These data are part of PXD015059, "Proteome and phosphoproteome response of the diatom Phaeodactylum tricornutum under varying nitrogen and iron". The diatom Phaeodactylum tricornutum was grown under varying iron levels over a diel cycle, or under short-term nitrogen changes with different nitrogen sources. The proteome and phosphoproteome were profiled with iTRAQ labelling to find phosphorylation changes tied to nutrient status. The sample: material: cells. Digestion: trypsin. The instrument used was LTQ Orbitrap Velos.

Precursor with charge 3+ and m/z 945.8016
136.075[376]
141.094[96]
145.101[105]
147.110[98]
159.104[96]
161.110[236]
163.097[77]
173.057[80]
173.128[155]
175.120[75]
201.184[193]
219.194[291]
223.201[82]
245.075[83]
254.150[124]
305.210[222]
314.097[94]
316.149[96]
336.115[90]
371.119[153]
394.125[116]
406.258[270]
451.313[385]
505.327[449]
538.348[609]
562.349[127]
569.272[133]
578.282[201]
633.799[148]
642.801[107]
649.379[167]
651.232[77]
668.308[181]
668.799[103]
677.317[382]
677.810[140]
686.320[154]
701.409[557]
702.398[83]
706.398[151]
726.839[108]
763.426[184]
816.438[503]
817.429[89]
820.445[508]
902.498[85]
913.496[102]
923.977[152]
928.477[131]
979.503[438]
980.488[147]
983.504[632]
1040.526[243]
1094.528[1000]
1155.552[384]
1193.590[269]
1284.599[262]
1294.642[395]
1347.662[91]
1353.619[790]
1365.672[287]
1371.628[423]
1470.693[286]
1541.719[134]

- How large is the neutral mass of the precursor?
  It comes to 2834.383 Da, via (m/z − 1.00728) × 3.

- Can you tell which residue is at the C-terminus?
  K = lysine.

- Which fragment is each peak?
  451.313 is y1, 538.348 is y2, 701.409 is y3, 816.438 is y4, 979.503 is y5, 1094.528 is y6, 1193.590 is y7, 1294.642 is y8, 1365.672 is y9, 406.258 is b1, 505.327 is b2, 562.349 is b3, 649.379 is b4, 706.398 is b5, 763.426 is b6, 820.445 is b7, 983.504 is b8, 1040.526 is b9, 1155.552 is b10, 1284.599 is b11, 1371.628 is b12, 1470.693 is b13, 1541.719 is b14, 1347.662 is y9-H2O, 1353.619 is b12-H2O, 245.075 is DQ[+0.9840] internal, 316.149 is Q[+0.9840]SV internal, 336.115 is YGD internal, 394.125 is DYD internal, 136.075 is imm Y, 305.210 is tag ion

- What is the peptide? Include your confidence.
  [+304.2054]-TVGSGGGYGDQ[+0.9840]SVATVDYDYSK[+304.2054]
ID confidence: 99%

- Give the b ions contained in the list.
  b1, b2, b3, b4, b5, b6, b7, b8, b9, b10, b11, b12, b13 and b14.

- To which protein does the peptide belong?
  PDZ domain-containing protein (PHATRDRAFT_47657, B7G4F8), residues 418 to 439.

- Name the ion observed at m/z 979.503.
  The m/z 979.503 peak is y5, meaning the last 5 residues (YDYSK), charge 1+.